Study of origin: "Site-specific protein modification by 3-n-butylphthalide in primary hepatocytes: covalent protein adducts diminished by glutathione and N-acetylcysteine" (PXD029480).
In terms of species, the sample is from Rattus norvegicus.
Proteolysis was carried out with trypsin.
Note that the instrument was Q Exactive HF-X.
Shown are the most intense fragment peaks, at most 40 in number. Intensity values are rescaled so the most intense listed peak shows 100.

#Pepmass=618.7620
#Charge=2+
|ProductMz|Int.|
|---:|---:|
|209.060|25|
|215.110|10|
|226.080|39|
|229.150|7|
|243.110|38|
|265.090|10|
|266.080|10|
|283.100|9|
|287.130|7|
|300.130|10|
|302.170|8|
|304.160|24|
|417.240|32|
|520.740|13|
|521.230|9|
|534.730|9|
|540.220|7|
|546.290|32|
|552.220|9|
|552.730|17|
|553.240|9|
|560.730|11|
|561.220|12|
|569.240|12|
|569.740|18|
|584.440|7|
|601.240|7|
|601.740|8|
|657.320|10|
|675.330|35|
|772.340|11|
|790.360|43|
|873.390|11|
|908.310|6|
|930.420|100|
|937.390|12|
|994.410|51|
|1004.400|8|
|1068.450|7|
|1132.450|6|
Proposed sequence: NQGM[+15.9949]DEELER (confidence 0.99)
Modified residues: oxidation on M4; Molecular formula: C47H77N15O22S; Mass error: +0.5 ppm; Species: Rattus norvegicus; Neutral mass: 1235.509 Da
Peak identities: 215.110 a2, 226.080 b2-NH3, 243.110 b2, 283.100 b3-NH3, 287.130 y2-NH3, 300.130 b3, 304.160 y2, 417.240 y3, 546.290 y4, 552.730 y9-H2O++, 657.320 y5-H2O, 675.330 y5, 772.340 y6-H2O, 790.360 y6, 873.390 y7-CH4SO, 930.420 y8-CH4SO, 937.390 y7, 994.410 y8